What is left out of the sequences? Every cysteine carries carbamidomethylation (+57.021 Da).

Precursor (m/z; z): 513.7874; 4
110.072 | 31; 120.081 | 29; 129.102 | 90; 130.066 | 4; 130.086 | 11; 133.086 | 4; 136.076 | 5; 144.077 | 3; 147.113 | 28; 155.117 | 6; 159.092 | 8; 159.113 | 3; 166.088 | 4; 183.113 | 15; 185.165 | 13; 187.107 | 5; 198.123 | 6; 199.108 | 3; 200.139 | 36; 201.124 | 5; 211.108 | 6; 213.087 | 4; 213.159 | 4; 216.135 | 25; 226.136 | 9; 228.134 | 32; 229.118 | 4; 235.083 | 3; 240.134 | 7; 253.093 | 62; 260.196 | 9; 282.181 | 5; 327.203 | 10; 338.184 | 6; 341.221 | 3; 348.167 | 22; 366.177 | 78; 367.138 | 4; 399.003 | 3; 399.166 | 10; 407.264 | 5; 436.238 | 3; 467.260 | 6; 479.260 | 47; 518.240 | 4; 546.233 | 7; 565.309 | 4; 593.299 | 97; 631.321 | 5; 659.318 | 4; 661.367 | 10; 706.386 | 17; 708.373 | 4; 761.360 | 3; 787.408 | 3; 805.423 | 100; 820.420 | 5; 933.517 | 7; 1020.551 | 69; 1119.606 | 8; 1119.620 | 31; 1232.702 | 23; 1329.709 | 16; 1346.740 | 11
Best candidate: HDIININLVSKPDWFLK, probability 99%
Chemical formula: C97H150N24O25
Calculated mass: 2051.1204 Da
Error: +0.0 ppm
Bond coverage: 14 of 16
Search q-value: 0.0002
Organism: Danio rerio
Neutral mass: 2051.120 Da
Residues the ladder does not order: H1-D2, D13-W14
Ions assigned: 110.072 -> immonium H; 120.081 -> immonium F; 129.102 -> y1-H2O; 130.086 -> y1-NH3; 147.113 -> y1; 159.092 -> immonium W; 159.113 -> VS-CO internal; 185.165 -> LV-CO internal; 187.107 -> VS internal; 198.123 -> SK-H2O internal; 200.139 -> IN-CO internal; 201.124 -> DI-CO internal; 213.087 -> PD internal; 213.159 -> LV internal; 216.135 -> SK internal; 228.134 -> IN internal; 229.118 -> DI internal; 235.083 -> b2-H2O; 240.134 -> b4 2+; 253.093 -> b2; 260.196 -> y2; 327.203 -> NLV internal; 338.184 -> a3; 348.167 -> b3-H2O; 366.177 -> b3; 399.166 -> PDW internal; 407.264 -> y3; 467.260 -> b8 2+; 479.260 -> b4; 546.233 -> PDWF internal; 565.309 -> a5; 593.299 -> b5; 659.318 -> PDWFL internal; 706.386 -> b6; 708.373 -> y5; 787.408 -> y6-H2O; 805.423 -> y6; 820.420 -> b7; 933.517 -> b8; 1020.551 -> y8; 1119.620 -> b10; 1232.702 -> y10; 1329.709 -> y11-NH3; 1346.740 -> y11

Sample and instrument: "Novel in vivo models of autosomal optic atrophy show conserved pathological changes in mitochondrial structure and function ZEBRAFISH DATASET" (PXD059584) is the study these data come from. This one is from Danio rerio. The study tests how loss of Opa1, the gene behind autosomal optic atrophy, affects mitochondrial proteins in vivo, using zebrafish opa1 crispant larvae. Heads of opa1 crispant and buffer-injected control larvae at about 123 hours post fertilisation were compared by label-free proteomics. Recorded for this sample: material: larval heads. Protease for the digest: trypsin. Note that the instrument was Q Exactive. The peak lists were processed by MaxQuant, which moves fragments of known charge to their 1+ m/z.